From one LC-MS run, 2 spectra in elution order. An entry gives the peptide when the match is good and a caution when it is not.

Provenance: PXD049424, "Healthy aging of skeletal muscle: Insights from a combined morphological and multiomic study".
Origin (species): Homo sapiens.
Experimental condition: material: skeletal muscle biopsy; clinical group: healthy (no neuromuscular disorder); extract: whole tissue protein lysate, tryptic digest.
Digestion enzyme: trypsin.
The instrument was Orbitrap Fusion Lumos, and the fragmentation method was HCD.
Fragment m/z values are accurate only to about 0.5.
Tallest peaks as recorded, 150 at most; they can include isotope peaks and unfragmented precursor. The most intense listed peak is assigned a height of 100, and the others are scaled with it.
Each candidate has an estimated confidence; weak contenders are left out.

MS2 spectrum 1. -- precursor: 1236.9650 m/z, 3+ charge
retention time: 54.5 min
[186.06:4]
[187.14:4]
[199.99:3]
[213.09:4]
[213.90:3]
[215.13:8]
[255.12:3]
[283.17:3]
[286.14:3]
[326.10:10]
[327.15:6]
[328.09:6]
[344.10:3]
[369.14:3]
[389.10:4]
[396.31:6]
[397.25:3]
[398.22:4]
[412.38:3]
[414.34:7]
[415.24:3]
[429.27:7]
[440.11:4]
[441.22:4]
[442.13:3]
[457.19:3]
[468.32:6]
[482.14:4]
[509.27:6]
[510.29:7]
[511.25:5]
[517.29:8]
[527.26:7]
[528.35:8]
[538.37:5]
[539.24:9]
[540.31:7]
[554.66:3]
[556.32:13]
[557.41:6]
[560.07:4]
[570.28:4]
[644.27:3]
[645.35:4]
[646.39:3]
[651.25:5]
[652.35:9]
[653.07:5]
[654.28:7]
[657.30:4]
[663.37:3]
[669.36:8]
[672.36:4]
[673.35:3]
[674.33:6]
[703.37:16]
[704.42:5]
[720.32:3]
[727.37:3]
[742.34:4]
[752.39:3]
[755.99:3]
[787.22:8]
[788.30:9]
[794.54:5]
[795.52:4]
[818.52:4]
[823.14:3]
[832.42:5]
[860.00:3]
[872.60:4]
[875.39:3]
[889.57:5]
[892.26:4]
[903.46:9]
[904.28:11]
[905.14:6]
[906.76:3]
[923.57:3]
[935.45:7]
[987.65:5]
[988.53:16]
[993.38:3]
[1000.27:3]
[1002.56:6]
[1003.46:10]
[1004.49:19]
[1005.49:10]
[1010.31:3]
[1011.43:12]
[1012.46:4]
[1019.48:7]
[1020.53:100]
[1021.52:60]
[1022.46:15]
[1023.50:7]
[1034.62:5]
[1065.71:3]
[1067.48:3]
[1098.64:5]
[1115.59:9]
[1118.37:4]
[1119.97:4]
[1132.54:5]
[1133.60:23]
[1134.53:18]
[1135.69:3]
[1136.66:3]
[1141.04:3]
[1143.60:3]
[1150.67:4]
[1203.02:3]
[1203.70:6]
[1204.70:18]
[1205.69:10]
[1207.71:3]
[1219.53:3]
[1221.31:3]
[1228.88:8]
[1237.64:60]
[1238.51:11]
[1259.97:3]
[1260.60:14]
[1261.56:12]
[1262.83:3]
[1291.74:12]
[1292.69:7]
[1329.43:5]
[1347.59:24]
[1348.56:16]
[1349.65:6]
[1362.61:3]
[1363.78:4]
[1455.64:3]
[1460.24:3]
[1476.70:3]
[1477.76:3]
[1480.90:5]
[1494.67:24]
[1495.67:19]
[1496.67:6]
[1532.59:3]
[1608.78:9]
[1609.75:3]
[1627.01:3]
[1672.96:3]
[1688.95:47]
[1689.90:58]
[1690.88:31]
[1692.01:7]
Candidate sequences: no reliable match

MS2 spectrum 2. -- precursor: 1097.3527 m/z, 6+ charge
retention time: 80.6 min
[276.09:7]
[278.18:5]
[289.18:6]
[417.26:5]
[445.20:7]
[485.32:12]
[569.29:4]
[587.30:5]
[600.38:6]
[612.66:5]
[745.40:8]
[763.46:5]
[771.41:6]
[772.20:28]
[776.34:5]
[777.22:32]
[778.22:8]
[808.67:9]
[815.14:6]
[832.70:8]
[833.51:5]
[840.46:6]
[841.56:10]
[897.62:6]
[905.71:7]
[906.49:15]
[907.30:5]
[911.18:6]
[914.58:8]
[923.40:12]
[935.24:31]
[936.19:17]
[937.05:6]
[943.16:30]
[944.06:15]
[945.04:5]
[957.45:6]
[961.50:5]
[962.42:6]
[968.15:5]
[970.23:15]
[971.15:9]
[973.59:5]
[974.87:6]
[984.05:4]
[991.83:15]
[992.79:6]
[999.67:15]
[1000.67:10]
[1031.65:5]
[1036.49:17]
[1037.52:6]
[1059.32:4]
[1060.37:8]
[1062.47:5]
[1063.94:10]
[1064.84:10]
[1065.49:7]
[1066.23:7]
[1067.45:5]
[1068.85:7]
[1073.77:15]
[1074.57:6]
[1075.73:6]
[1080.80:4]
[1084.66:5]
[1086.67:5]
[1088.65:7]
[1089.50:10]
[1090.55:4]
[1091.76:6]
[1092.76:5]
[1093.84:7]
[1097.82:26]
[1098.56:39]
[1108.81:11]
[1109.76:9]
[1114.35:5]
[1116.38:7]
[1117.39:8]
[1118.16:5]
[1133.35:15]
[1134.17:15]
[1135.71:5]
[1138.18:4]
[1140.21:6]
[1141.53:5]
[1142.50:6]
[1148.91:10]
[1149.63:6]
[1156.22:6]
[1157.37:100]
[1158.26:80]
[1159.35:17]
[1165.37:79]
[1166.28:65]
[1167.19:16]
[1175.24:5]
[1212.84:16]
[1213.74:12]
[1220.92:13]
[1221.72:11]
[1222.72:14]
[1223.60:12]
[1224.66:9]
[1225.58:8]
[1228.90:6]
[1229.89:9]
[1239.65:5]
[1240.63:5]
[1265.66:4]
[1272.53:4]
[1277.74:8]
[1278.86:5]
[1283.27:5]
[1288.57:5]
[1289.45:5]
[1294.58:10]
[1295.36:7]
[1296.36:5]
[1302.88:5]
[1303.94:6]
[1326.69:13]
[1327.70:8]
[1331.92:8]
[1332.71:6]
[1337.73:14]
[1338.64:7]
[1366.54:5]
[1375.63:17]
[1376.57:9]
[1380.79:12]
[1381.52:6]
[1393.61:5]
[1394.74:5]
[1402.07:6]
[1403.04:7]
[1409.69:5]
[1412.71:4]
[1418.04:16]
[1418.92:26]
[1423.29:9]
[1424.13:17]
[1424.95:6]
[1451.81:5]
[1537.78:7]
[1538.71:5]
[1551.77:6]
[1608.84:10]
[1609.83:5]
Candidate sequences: no reliable match